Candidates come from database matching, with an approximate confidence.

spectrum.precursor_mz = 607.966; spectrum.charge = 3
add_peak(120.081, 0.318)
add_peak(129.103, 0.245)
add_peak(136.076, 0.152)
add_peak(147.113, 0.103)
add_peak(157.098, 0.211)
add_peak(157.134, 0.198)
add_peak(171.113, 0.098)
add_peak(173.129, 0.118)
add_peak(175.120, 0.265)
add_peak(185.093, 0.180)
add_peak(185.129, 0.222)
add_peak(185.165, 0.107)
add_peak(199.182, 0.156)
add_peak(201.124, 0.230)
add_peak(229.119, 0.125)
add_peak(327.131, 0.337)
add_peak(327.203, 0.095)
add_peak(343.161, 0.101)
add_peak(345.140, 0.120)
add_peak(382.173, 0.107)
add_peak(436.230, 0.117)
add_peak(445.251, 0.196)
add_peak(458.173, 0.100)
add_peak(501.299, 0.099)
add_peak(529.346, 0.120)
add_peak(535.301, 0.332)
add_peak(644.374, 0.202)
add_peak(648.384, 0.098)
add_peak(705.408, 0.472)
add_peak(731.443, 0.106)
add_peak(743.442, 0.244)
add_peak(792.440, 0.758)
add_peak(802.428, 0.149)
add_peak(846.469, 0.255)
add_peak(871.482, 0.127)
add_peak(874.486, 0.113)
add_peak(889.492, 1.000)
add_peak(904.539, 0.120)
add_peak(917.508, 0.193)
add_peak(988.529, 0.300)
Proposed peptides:
#1 ENTMQESLPSGIVNFR 99%
Modifications: none; Chemical formula: C77H124N22O27S; Calculated mass: 1820.8727 Da; Matched intensity: 60%; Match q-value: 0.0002; Protein match: Telomere-associated protein RIF1 (RIF1, Q5UIP0); Position in protein: 1820-1835; Protein's organism: Homo sapiens; Observed mass: 1820.876 Da; Residues whose order the peaks leave open: E1-T3, M4-L8, N14-F15
Identified fragments: 175.120 [y1]; 436.230 [y3]; 535.301 [y4]; 648.384 [y5]; 705.408 [y6]; 792.440 [y7]; 889.492 [y8]; 445.251 [y8 2+]; 345.140 [b3]; 871.482 [y8-H2O]; 327.131 [b3-H2O]; 458.173 [b4-H2O]; 157.098 [internal PS-CO]; 171.113 [internal GI]; 173.129 [internal SL-CO]; 185.093 [internal PS]; 201.124 [internal SL]; 327.203 [internal IVN]; 120.081 [immonium F]

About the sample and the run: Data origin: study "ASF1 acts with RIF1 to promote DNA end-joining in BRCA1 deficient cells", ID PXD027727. Sample source (organism): Homo sapiens. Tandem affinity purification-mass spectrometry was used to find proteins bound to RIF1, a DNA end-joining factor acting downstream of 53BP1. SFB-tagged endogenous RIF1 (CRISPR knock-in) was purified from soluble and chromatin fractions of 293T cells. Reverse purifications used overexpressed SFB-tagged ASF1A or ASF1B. Experimental condition: strain: HEK293T; material: cells; genotype: SFB tag knock-in at endogenous RIF1 N-terminus; treatment: bait: SFB-RIF1; extract: chromatin fraction, tandem affinity purification. Protease used: trypsin. Peptides were fragmented with HCD and the spectra were recorded on Q Exactive HF.